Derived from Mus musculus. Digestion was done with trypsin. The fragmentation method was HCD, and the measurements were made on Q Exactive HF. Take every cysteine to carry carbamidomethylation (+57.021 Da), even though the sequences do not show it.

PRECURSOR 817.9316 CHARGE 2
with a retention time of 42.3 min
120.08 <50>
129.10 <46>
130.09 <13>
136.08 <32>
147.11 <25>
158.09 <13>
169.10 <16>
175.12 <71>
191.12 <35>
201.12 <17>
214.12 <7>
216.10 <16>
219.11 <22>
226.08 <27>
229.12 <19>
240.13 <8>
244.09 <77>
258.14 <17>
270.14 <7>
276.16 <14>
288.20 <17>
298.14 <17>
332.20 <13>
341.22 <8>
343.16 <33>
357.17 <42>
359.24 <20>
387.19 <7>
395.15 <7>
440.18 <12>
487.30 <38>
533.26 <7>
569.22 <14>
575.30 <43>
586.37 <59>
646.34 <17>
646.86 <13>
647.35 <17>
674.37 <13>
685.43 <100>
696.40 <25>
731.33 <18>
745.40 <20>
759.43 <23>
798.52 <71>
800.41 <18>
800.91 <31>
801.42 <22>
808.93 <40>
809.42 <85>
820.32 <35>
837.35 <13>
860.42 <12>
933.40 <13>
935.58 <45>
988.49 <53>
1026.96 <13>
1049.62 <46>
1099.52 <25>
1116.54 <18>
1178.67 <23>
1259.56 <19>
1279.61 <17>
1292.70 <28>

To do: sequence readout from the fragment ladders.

A neutral mass of 1633.849 Da follows from the precursor at m/z 817.9316 with charge 2+.

y series read C-terminus first; origin at water plus a proton (19.018):
y1 175.12: +156.10 = R
y2 288.20: +113.08 = L/I
y3 359.24: +71.04 = A
y4 487.30: +128.06 = Q
y5 586.37: +99.07 = V
y6 685.43: +99.06 = V
y7 798.52: +113.09 = L/I
y8 935.58: +137.06 = H
y9 1049.62: +114.04 = N
y10 1178.67: +129.05 = E
y11 1292.70: +114.03 = N
From the end of the y ladder to the whole peptide (MH+): 342.16 = a stretch that the mass alone does not identify

From a start of one proton (1.007), the b ions read from the N-terminal end:
b2 244.09: +243.08 = a gap that could be D + Q, or E + N, or G + W
b3 343.16: +99.07 = V
b(n) 837.35: +494.19 = a stretch that the mass alone does not identify

That gives <gap 243.08>VNENHLVVQALR; these steps do not settle the rest. I and L are not distinguished.

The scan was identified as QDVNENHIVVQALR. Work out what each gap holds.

QD accounts for the 243.08 gap (calc. 243.086).
The peptide's calculated mass is 1633.854 Da.

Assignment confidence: high, 99%
What each peak is: 685.43 (y6); 809.42 (prec-17^2); 244.09 (b2); 175.12 (y1); 798.52 (y7); 586.37 (y5); 1049.62 (y9); 935.58 (y8); 808.93 (prec-18^2); 487.30 (y4); 820.32 (b7-17); 343.16 (b3); 1292.70 (y11); 226.08 (b2-18); 696.40 (y12^2); 1178.67 (y10); 359.24 (y3); 745.40 (y13-17^2); 288.20 (y2); 216.10 (a2); 569.22 (b5-17); 837.35 (b7); 646.86 (y11^2); 933.40 (b8-17); 158.09 (y1-17); 440.18 (b4-17); 214.12 (int(VN))
Apparently also in the isolation window: IDQYQGADAVGLEEK (2+, m/z 818.39): 147.11 (y1); 229.12 (b2); 276.16 (y2); 357.17 (b3); 575.30 (y5); 674.37 (y6); 988.49 (y10)